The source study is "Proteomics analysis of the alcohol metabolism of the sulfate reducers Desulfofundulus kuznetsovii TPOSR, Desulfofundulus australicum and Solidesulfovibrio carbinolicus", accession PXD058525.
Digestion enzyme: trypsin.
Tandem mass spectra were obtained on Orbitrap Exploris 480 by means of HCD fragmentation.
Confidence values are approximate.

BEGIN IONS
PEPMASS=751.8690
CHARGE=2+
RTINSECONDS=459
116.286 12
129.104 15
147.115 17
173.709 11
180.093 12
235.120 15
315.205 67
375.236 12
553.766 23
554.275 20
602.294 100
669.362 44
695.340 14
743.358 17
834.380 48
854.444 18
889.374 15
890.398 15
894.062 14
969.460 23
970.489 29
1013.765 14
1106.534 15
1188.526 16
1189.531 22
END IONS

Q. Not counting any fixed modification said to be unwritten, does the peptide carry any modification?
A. No reportable modification.

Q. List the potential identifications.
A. LGEPHDGQPQEPAK
Confidence: 99%

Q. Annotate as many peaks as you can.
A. 602.294 = y11++, 315.205 = y3, 834.380 = b8, 669.362 = y6, 969.460 = y9, 553.766 = y10++, 1189.531 = b11 isotope, 854.444 = y8, 743.358 = precursor-NH3++, 147.115 = y1, 1188.526 = b11, 129.104 = y1-H2O, 235.120 = internal-PH, 1106.534 = y10

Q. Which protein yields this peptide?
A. Chemotaxis protein MotB (C3Y92_13475, A0A4P6HS56, Solidesulfovibrio carbinolicus), residues 123 to 136.